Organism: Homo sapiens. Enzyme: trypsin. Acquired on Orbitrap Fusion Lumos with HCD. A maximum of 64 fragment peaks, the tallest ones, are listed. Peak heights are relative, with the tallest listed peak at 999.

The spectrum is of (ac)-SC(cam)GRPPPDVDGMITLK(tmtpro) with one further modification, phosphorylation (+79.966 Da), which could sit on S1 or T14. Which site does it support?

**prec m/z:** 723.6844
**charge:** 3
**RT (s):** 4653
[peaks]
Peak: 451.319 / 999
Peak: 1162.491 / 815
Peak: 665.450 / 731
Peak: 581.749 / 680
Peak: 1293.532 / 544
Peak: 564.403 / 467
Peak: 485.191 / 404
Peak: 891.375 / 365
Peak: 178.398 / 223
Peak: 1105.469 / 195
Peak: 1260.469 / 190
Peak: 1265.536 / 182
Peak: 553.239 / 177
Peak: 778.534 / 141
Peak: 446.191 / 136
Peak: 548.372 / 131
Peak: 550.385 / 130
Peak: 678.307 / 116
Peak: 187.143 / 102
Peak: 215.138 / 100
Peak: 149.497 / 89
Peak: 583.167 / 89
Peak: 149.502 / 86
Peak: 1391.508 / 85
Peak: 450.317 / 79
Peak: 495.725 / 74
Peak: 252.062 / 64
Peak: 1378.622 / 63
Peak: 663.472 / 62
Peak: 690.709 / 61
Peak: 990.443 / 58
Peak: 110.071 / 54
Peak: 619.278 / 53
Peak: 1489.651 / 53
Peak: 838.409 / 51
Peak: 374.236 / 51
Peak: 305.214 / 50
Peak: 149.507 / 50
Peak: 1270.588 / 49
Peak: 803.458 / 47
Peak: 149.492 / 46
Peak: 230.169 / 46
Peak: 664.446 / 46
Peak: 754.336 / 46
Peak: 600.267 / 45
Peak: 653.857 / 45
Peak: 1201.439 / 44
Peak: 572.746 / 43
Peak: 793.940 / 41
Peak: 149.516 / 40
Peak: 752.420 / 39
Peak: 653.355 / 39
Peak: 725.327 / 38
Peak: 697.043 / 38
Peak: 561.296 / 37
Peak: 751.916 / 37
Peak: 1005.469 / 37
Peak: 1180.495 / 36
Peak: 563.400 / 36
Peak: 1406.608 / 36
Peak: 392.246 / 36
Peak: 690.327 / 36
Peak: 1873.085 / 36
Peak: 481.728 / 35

Site assignment: S1 ((ac)-S(ph)C(cam)GRPPPDVDGMITLK(tmtpro)). The evidence from y(3) at 665.450, y(4) at 778.534 and b(11) at 1260.469 fits S1 and not T14.

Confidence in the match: confident, 99%
Peaks accounted for: 187.143: IT-CO internal | 215.138: IT internal | 305.214: tag ion | 446.191: b(8)-H3PO4(2+) | 451.319: y(1) | 485.191: b(4)-H3PO4 | 495.725: b(9)-H3PO4(2+) | 553.239: b(10)-H3PO4(2+) | 564.403: y(2) | 581.749: b(11)-H3PO4(2+) | 583.167: b(4) | 665.450: y(3) | 754.336: b(14)-H3PO4(2+) | 778.534: y(4) | 793.940: y(12)(2+) | 891.375: b(8)-H3PO4 | 990.443: b(9)-H3PO4 | 1105.469: b(10)-H3PO4 | 1162.491: b(11)-H3PO4 | 1260.469: b(11) | 1293.532: b(12)-H3PO4 | 1391.508: b(12) | 1406.608: b(13)-H3PO4